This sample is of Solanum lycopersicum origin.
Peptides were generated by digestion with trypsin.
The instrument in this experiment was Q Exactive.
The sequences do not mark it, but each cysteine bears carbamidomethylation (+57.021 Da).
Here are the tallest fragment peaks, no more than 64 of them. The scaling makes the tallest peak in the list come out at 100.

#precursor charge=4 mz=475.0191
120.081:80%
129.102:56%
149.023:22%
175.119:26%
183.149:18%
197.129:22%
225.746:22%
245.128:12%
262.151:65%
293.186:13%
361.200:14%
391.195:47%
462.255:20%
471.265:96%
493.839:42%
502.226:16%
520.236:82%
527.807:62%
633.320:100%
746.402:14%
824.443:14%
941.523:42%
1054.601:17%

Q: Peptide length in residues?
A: Residues: 16.

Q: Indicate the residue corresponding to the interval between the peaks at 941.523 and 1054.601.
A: Between the peaks lies a gap of 113.078, matching leucine or isoleucine (L/I), for which the residue mass is 113.084.

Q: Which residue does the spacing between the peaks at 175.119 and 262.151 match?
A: Spacing 87.032 -> serine (S), residue mass 87.032.

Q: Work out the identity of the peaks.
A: 175.119: y_1; 262.151: y_2; 391.195: y_3; 520.236: y_4; 633.320: y_5; 746.402: y_6; 941.523: b_8; 471.265: b_8²⁺; 1054.601: b_9; 527.807: b_9²⁺; 245.128: y_2-NH3; 502.226: y_4-H2O; 824.443: b_7-H2O; 462.255: b_8-H2O²⁺; 120.081: imm F

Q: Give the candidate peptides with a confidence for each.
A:
- KPRPDFTVLPIIEESR, 99%

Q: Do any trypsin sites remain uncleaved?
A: None were missed.